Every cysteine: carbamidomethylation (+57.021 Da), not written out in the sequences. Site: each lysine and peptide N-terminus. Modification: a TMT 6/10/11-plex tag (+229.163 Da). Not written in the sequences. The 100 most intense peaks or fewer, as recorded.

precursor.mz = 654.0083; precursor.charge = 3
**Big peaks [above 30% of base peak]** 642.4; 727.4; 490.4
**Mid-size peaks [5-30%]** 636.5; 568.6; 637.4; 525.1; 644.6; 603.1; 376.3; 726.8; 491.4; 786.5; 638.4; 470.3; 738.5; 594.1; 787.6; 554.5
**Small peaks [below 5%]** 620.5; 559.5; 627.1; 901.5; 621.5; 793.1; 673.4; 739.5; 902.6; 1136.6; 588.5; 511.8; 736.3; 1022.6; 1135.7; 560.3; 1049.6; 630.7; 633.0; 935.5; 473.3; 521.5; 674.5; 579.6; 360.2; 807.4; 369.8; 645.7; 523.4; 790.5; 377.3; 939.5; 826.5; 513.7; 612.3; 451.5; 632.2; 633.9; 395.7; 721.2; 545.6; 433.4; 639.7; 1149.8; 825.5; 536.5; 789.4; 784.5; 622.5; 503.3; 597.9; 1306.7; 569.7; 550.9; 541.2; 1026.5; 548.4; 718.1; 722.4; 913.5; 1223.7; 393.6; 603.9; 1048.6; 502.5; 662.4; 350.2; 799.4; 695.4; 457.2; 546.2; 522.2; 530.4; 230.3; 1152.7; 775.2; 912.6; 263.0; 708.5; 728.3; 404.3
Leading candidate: SDQLLDM[Oxidation]SSTFNK
Probability: 99%
Runners-up: -
Modifications: oxidation on M7
Calculated mass: 1959.0025 Da
Error: +0.3 ppm
Explained intensity: 38%
Bond coverage: 9 of 12
Precursor neutral mass: 1959.003 Da
Fragment assignments: 376.3 is y1+, 490.4 is y2+, 637.4 is y3+, 738.5 is y4+, 369.8 is y4++, 644.6 is y9++, 673.4 is b4+, 786.5 is b5+, 901.5 is b6+, 525.1 is b7++, 1135.7 is b8+, 568.6 is b8++, 793.1 is b12++, 473.3 is y2-NH3+, 807.4 is y5-H2O+, 559.5 is b8-H2O++, 603.1 is b9-H2O++, 726.8 is b11-H2O++, 377.3 is y1+ isotope, 491.4 is y2+ isotope, 638.4 is y3+ isotope, 739.5 is y4+ isotope

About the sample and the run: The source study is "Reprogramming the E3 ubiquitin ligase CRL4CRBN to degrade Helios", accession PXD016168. Organism(s): Homo sapiens. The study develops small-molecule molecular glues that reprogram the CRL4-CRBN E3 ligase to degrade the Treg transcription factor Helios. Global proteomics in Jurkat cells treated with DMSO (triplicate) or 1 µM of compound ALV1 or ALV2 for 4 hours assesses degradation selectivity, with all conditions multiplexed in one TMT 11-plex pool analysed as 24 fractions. The sample: run type: fraction series; strain: Jurkat; material: cells; health: T-cell acute lymphoblastic leukemia cell line; time: 4 hours; tmt channels: vehicle (DMSO) x3, ALV1 1 µM, ALV2 1 µM; fraction: 15. Digestion enzyme: trypsin. MS/MS on Orbitrap Fusion Lumos, fragmentation by CID. Fragments were measured at unit resolution, so match them within 0.5 m/z.